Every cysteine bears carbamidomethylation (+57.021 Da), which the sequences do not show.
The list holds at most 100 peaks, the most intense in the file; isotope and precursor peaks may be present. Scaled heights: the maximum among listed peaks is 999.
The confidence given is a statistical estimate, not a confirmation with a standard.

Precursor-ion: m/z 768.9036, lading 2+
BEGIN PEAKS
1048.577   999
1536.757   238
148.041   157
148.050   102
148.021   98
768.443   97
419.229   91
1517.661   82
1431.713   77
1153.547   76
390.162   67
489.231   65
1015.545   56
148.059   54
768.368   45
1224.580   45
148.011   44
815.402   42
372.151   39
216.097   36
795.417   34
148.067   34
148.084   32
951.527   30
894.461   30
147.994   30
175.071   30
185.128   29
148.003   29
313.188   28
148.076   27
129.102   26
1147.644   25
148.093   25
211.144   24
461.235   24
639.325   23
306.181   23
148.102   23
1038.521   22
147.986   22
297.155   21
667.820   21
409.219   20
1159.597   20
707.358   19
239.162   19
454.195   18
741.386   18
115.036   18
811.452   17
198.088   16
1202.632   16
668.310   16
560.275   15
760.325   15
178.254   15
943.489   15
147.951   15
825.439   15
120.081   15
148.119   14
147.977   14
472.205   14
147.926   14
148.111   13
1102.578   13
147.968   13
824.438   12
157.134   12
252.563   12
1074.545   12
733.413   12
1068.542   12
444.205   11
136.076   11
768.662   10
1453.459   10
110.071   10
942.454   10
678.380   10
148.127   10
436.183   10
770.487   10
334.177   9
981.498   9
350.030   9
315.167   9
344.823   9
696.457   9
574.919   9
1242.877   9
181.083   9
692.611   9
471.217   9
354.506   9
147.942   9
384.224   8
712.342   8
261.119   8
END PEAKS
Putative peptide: SSSQVPPILQETDK(+8)
Chance of being right: 65%
Observed mass: 1535.793 Da
Ions assigned: 175.071 = b2, 297.155 = internal SQV-18, 315.167 = internal SQV, 372.151 = b4-18, 390.162 = b4, 419.229 = y7-17^2+, 461.235 = a5, 471.217 = b5-18, 472.205 = b5-17, 489.231 = b5, 678.380 = internal PPILQE, 741.386 = y6, 951.527 = y8, 1048.577 = y9, 1147.644 = y10

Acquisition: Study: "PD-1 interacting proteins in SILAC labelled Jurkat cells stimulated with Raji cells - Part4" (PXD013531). Sample source (organism): Homo sapiens. Jurkat-PD-1-OST cells mixed with SILAC heavy (Lys8/Arg10) Raji cells plus SEE, lysed in n-dodecyl-β-maltoside, Strep-Tactin affinity purification, trypsin digestion; Orbitrap Fusion Lumos HCD data-dependent acquisition. Recorded for this sample: strain: Jurkat T cells with heavy-labelled Raji B cells; material: PD-1-OST affinity-purified complexes from cell lysate; extract: Strep-Tactin affinity purification. For digestion, trypsin was used. Source instrument: Orbitrap Fusion Lumos. Charge deconvolution was applied to those fragments whose charge was readable.